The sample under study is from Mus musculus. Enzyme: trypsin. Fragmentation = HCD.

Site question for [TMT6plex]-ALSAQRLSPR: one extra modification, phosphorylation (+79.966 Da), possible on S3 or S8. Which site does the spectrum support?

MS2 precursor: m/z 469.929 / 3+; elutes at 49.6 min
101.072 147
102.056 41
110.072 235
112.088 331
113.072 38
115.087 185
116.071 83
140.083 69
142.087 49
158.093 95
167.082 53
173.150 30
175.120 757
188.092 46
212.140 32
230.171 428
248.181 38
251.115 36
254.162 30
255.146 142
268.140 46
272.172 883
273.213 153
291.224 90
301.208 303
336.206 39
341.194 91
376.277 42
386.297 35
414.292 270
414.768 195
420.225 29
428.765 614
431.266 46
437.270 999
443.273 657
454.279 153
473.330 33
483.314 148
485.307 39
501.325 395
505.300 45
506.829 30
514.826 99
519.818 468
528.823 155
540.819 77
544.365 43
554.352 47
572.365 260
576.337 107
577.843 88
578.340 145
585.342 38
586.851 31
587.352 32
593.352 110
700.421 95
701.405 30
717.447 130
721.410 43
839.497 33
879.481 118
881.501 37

b6^2 at 428.765, b3 at 501.325 and b4 at 572.365: consistent with S8, not with S3. Result: site S8, [TMT6plex]-ALSAQRLS[Phospho]PR.

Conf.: 99%
Fragment ions: 101.072 -> imm(Q); 112.088 -> imm(R-NH3); 158.093 -> y1-NH3; 175.120 -> y1; 230.171 -> whole tag; 254.162 -> y2-H2O; 255.146 -> y2-NH3; 272.172 -> y2; 273.213 -> a1; 301.208 -> b1; 341.194 -> y3-H3PO4; 386.297 -> a2; 414.292 -> b2; 428.765 -> b6^2; 437.270 -> precursor-H3PO4^3; 454.279 -> y4-H3PO4; 473.330 -> a3; 483.314 -> b3-H2O; 485.307 -> b7^2; 501.325 -> b3; 505.300 -> y9-H3PO4^2; 519.818 -> b8-H3PO4^2; 544.365 -> a4; 554.352 -> b4-H2O; 572.365 -> b4; 700.421 -> b5; 839.497 -> b6-NH3